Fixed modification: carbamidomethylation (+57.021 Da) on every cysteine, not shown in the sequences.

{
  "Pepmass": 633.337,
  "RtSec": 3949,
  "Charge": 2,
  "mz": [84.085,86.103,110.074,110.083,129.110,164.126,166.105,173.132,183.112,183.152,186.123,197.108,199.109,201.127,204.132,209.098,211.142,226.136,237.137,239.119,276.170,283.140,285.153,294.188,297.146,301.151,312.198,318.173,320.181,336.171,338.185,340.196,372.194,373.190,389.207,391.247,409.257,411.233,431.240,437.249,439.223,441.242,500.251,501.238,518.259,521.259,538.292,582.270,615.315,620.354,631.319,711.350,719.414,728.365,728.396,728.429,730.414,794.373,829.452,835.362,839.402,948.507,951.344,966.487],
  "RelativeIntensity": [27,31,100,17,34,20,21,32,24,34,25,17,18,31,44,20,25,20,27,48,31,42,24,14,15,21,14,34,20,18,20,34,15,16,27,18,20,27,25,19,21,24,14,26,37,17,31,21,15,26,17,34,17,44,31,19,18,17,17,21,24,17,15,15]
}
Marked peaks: {"204.132": "y2 +GK", "318.173": "y3 +N", "389.207": "y4 +A", "518.259": "y5 +E", "728.396": "y7 +PI", "829.452": "y8 +T", "966.487": "y9 +H", "201.127": "b2 +VT", "437.249": "b4 +VH", "538.292": "b5 +T", "948.507": "b9", "186.123": "y2-H2O", "301.151": "y3-NH3", "372.194": "y4-NH3", "500.251": "y5-H2O", "501.238": "y5-NH3", "711.350": "y7-NH3", "183.112": "b2-H2O", "730.414": "b7-H2O", "173.132": "a2", "110.074": "immonium H"}
Top candidate: VTVHTPIEANGK [near certain]
Molecular formula: C55H92N16O18
Theoretical neutral mass: 1264.6776 Da
Cleavages seen: 8 of 11
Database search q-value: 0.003
Protein: Urease subunit alpha (ureA, P14916)
Taxon: Helicobacter pylori
Termini: one end was not made by the enzyme
Order not shown by the fragments: V1-T2, P6-I7, G11-K12

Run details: Sample details: organism: Helicobacter pylori. Enzyme used for proteolysis: trypsin.